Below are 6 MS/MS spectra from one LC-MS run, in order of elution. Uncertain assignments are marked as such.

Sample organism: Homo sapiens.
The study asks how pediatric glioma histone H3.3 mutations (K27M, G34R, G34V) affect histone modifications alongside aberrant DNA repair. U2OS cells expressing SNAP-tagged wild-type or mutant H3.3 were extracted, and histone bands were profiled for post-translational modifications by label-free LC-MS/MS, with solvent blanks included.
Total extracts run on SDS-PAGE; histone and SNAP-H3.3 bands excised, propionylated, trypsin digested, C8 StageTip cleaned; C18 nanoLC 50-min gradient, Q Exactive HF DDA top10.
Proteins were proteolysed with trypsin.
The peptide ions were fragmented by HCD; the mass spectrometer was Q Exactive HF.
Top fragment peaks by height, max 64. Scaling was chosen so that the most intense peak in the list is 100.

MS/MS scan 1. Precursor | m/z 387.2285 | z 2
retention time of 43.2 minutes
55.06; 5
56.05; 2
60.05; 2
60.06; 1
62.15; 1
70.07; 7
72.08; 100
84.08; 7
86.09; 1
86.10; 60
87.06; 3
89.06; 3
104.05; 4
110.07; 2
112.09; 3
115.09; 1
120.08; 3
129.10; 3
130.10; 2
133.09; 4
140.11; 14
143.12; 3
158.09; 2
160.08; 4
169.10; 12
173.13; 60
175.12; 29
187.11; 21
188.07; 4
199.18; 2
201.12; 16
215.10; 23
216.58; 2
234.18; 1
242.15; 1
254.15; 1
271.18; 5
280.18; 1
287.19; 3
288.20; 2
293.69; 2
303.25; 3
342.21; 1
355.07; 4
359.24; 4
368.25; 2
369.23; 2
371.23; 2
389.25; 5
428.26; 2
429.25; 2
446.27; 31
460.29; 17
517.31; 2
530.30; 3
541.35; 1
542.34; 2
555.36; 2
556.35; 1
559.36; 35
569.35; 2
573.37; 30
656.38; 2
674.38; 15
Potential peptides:
- VDLGTLR | 0.95
Mods: none | Precursor error: -2.4 ppm | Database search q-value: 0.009 | From protein: HLA class I histocompatibility antigen, A alpha chain (HLA-A, P04439) | Taxon: Homo sapiens | Measured neutral mass: 772.442 Da | Order not fixed by the main ion series: none
Peak labels: 72.08 -> imm(V); 86.10 -> imm(L/I); 112.09 -> imm(R-17); 158.09 -> y1-17; 175.12 -> y1; 187.11 -> a2; 215.10 -> b2; 271.18 -> y2-17; 280.18 -> y5^2; 288.20 -> y2; 389.25 -> y3; 428.26 -> y4-18; 429.25 -> y4-17; 446.27 -> y4; 541.35 -> y5-18; 559.36 -> y5; 656.38 -> y6-18; 674.38 -> y6

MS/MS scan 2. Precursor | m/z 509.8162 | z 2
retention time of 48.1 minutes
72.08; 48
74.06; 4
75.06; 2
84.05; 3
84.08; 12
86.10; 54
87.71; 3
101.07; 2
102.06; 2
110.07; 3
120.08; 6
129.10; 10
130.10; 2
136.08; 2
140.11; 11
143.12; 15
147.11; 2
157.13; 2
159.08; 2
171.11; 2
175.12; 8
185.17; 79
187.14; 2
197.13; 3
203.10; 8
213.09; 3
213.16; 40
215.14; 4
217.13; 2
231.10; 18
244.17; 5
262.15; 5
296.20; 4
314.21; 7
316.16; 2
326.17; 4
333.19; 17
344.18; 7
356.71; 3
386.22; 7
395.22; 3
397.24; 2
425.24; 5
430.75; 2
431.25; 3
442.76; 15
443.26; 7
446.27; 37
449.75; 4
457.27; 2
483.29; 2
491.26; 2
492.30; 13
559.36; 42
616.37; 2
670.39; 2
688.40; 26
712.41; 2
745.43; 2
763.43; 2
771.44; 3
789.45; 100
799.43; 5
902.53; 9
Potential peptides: unidentified
Measured neutral mass: 1017.618 Da

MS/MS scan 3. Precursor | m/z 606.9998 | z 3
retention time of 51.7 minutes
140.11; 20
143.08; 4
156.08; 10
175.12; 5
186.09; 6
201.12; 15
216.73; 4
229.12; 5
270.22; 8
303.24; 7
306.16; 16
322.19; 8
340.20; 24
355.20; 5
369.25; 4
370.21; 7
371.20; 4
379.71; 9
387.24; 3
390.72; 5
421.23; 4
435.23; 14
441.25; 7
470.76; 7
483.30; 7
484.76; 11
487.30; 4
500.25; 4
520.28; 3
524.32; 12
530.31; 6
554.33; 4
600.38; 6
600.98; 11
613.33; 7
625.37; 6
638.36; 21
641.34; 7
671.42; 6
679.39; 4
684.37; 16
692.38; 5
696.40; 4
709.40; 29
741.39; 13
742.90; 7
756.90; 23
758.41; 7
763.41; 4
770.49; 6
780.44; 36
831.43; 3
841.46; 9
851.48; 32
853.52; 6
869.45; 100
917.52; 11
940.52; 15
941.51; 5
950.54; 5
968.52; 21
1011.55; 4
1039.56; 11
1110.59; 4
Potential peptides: not identified
Measured neutral mass: 1817.978 Da

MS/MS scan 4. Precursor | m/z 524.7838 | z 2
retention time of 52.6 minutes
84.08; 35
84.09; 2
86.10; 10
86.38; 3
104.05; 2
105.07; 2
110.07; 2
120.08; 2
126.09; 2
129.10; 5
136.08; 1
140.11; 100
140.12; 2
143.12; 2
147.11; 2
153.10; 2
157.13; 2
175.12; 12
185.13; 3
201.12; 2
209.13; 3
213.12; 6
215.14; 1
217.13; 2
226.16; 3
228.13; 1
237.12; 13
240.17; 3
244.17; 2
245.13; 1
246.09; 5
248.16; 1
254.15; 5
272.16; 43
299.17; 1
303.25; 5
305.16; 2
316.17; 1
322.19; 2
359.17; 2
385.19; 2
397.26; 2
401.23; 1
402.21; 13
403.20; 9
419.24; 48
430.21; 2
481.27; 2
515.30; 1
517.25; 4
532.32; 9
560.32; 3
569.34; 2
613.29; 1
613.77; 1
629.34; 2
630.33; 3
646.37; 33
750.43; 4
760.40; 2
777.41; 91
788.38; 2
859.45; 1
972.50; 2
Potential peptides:
- KMAADIFPR | 0.25
Measured neutral mass: 1047.553 Da
Peak labels: 84.08 -> imm(K-17); 86.10 -> imm(L/I); 104.05 -> imm(M); 120.08 -> imm(F); 175.12 -> y1; 385.19 -> b4-17; 401.23 -> y3-18; 402.21 -> b4; 419.24 -> y3; 515.30 -> y4-17; 517.25 -> b5; 532.32 -> y4; 629.34 -> y5-18; 630.33 -> b6; 777.41 -> b7

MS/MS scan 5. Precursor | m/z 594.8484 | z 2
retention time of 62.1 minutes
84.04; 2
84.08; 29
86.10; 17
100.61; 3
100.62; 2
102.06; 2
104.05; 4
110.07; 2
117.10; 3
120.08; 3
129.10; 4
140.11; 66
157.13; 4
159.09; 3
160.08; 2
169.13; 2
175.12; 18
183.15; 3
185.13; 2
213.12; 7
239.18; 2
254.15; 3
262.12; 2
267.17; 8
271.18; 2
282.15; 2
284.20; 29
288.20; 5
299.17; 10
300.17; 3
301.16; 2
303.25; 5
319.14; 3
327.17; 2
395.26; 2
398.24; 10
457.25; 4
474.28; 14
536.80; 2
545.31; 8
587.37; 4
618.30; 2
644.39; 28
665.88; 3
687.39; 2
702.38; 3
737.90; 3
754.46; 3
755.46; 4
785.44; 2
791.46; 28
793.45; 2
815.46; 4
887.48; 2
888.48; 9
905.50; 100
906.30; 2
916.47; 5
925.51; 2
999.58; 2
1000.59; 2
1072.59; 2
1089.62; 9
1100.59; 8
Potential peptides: none found
Measured neutral mass: 1187.682 Da

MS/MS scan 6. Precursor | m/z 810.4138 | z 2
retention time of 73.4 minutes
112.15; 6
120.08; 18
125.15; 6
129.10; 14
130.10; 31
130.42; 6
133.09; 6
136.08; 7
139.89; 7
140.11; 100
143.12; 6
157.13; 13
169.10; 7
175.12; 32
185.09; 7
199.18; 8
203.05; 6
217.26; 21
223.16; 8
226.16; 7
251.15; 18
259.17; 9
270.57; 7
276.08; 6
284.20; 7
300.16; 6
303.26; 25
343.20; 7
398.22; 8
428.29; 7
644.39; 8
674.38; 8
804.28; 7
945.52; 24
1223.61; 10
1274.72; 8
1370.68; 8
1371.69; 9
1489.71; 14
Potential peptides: no reliable match
Measured neutral mass: 1618.813 Da